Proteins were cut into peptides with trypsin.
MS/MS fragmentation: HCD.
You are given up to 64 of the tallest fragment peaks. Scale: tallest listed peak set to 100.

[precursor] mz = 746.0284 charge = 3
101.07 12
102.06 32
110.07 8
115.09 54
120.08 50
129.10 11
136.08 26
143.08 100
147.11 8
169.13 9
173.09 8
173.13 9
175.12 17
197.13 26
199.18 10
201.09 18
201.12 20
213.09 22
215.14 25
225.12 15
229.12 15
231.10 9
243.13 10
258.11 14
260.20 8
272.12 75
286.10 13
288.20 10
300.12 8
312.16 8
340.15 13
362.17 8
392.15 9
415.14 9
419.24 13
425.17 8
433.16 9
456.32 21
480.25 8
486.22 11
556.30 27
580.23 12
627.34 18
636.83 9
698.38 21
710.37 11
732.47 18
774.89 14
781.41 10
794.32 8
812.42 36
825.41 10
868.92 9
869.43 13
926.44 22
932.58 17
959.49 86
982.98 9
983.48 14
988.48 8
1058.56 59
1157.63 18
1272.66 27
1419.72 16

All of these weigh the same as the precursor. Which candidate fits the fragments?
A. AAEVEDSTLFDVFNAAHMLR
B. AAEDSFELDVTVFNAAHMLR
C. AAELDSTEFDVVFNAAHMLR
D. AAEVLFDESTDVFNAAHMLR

Best fit: C
Count of matched b and y ions: 14 for A, 13 for B, 22 for C and 13 for D.

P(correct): 99%
Assignments: y1 at 175.12, y2 at 288.20, y3 at 419.24, y4 at 556.30, y5 at 627.34, y6 at 698.38, y7 at 812.42, y8 at 959.49, y8++ at 480.25, y9 at 1058.56, y10 at 1157.63, y11 at 1272.66, y11++ at 636.83, y12 at 1419.72, y12++ at 710.37, y13++ at 774.89, y14++ at 825.41, y15++ at 868.92, y16++ at 926.44, y17++ at 982.98, b2 at 143.08, b3 at 272.12, a2 at 115.09, internal-AE-CO at 173.09, internal-AE at 201.09, internal-LD-CO at 201.12, internal-TE-H2O at 213.09, internal-EL-CO at 215.14, internal-EL-H2O at 225.12, internal-LD at 229.12, internal-TE at 231.10, internal-EL at 243.13, internal-FDV at 362.17, internal-EFD at 392.15, internal-DSTE at 433.16, Imm-E at 102.06, Imm-H at 110.07, Imm-F at 120.08, y15++ isotope at 869.43, y17++ isotope at 983.48